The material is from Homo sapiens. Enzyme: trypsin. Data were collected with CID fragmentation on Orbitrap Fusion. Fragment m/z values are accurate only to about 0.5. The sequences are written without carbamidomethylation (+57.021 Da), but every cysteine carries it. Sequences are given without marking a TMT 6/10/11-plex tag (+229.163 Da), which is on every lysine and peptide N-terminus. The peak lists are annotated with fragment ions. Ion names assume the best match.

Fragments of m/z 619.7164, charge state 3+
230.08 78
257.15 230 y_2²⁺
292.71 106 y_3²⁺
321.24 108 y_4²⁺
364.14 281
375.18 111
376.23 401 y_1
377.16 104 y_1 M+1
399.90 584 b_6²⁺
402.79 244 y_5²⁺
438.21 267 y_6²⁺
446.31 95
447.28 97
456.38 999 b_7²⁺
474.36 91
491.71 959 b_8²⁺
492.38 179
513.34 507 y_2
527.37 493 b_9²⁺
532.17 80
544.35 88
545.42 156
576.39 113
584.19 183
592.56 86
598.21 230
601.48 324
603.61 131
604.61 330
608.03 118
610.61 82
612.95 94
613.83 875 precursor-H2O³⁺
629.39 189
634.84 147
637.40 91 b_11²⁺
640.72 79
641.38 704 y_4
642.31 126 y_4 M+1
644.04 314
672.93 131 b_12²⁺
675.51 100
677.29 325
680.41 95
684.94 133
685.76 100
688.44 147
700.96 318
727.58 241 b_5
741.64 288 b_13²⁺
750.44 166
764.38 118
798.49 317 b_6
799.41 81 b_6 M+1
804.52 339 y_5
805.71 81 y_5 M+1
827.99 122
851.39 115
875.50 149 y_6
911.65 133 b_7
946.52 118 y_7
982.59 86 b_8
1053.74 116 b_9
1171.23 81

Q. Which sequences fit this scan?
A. TAVLLALAAYGAHK (firm, 99%)

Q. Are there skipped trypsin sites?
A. None present.

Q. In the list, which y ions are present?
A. y1, y2, y3, y4, y5, y6 and y7.